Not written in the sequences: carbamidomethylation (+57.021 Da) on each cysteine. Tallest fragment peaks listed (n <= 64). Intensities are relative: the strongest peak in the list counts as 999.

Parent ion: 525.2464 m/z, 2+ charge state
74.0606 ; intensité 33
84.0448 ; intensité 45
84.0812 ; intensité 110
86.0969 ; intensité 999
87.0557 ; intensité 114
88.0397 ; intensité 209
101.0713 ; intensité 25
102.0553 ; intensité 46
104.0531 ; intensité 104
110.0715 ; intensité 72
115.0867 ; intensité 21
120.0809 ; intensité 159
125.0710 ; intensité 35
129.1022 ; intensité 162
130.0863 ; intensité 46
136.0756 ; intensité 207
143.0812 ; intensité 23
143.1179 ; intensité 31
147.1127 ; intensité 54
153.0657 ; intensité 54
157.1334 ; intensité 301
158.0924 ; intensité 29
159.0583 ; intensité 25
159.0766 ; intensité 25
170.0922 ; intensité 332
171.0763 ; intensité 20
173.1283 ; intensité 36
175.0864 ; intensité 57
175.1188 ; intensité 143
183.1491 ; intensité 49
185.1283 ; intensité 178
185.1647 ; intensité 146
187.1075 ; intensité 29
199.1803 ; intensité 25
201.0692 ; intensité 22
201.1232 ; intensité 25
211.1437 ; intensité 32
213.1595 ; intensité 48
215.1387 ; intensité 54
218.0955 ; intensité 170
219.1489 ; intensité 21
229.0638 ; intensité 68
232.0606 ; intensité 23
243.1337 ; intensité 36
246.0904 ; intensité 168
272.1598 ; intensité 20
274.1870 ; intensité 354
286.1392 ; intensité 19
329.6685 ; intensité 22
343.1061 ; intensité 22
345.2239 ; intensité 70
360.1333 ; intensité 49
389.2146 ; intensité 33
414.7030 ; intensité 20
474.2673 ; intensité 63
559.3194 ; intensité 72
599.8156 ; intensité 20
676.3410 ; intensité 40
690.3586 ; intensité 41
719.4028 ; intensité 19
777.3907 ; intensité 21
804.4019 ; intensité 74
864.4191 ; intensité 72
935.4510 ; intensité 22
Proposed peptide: NMNMGIDVR
Assignment confidence: very high
Next best: none found
Mods: none
Molecular formula: C41H72N14O14S2
Monoisotopic mass: 1048.4794 Da
Mass error: -1.1 ppm
Cleavages seen: 7 of 8
Organism: Aliivibrio salmonicida
Residues whose order the peaks leave open: G5-I6
Annotated peaks: {"y1": 175.1188, "y2": 274.1870, "y3": 389.2146, "y5": 559.3194, "y6": 690.3586, "y7": 804.4019, "y8": 935.4510, "b2": 246.0904, "b3": 360.1333, "y1-NH3": 158.0924, "b2-NH3": 229.0638, "b3-NH3": 343.1061, "a1": 87.0557, "a2": 218.0955, "internal-GID": 286.1392, "imm(L/I)": 86.0969, "imm(D)": 88.0397, "imm(M)": 104.0531}

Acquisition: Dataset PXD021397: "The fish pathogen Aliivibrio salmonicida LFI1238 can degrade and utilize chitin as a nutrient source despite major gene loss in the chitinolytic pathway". The sample was taken from Aliivibrio salmonicida LFI1238. Conditions of this sample: strain: LFI1238; medium: minimal medium with 1% beta-chitin as sole carbon source; time: mid-exponential phase. Proteins were proteolysed with trypsin. Spectra from Q Exactive, fragmentation method HCD.